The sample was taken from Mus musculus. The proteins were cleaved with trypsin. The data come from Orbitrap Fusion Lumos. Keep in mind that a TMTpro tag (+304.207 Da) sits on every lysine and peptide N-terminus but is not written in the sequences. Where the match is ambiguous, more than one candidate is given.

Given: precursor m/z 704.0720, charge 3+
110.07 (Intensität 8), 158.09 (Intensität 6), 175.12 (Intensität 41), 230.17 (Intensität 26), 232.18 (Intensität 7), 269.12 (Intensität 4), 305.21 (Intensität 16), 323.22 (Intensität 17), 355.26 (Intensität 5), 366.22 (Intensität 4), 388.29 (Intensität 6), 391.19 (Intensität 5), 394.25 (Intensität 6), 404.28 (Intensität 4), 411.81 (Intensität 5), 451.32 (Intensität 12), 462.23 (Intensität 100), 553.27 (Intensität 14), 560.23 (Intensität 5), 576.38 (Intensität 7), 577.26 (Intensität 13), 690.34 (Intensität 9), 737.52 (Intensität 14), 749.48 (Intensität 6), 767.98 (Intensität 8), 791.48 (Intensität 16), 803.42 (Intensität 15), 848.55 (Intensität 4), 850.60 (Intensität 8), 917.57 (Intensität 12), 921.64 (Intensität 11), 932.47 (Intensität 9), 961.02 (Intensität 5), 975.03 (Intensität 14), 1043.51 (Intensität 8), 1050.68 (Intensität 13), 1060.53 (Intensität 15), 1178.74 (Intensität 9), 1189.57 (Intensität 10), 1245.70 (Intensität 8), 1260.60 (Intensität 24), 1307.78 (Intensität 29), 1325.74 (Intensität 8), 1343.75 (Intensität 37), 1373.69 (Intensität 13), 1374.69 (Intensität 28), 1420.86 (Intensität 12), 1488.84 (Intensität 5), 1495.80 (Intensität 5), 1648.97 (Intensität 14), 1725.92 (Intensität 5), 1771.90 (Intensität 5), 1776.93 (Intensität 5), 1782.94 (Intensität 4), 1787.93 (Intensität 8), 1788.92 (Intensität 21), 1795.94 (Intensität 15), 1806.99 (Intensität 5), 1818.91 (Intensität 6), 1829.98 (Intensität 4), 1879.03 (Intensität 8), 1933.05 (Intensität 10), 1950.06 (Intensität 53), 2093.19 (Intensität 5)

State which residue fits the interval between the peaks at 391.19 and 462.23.
Taking the difference yields 71.04, in agreement with alanine (A), residue mass 71.04.

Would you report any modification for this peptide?
None.

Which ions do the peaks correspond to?
175.12 [y1] | 391.19 [y3] | 462.23 [y4] | 577.26 [y5] | 690.34 [y6] | 803.42 [y7] | 932.47 [y8] | 1060.53 [y9] | 1189.57 [y10] | 1260.60 [y11] | 1373.69 [y12] | 737.52 [b1] | 850.60 [b2] | 921.64 [b3] | 1050.68 [b4] | 1178.74 [b5] | 1307.78 [b6] | 1420.86 [b7] | 1648.97 [b9] | 158.09 [y1-NH3] | 560.23 [y5-NH3] | 305.21 [cleaved tag]

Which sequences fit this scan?
1) KIAEQELLDASER (almost certain)

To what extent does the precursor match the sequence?
Calculated m/z: 704.0715; error: +0.7 ppm.

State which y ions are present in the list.
y1, y3, y4, y5, y6, y7, y8, y9, y10, y11 and y12.

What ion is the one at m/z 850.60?
Ion b2 is the peak at m/z 850.60: the first 2 residues (KI), charge 1+.